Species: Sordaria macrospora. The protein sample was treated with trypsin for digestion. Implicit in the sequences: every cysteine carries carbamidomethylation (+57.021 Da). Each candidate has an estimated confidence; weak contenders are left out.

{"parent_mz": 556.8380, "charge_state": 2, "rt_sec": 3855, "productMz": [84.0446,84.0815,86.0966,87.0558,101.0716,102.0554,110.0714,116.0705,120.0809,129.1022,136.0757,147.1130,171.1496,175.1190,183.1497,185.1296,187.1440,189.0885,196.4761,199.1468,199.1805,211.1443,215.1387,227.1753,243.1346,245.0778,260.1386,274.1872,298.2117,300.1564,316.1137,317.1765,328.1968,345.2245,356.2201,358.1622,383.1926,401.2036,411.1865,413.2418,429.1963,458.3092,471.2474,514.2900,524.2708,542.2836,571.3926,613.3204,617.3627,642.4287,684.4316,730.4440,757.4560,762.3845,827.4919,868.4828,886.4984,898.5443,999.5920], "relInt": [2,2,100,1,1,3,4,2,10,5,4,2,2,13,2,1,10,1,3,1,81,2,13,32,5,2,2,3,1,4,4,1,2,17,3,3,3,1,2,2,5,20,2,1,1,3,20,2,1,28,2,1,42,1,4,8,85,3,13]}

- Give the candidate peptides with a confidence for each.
  LLEDALIAVR, probability 0.99

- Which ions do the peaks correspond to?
  86.0966	immonium L/I
886.4984	y8
199.1805	a2
757.4560	y7
227.1753	b2
642.4287	y6
571.3926	y5
458.3092	y4
345.2245	y3
999.5920	y9
215.1387	int LE-CO
175.1190	y1
868.4828	y8-H2O
243.1346	int LE
429.1963	int LEDA
316.1137	int EDA
300.1564	int DAL
542.2836	b5
102.0554	immonium E
358.1622	int LED
274.1872	y2
356.2201	b3
245.0778	int ED
413.2418	int DALI
84.0446	immonium E-H2O
471.2474	b4
328.1968	y3-NH3
524.2708	b5-H2O
298.2117	int ALI
185.1296	int AL
514.2900	a5

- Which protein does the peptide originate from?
  Vacuolar protein sorting-associated protein 35 (SMACR_01064, A0A8S8ZM29), residues 13 to 22.

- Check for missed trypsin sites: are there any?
  Missed sites: 0.

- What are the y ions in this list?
  y1, y2, y3, y4, y5, y6, y7, y8 and y9.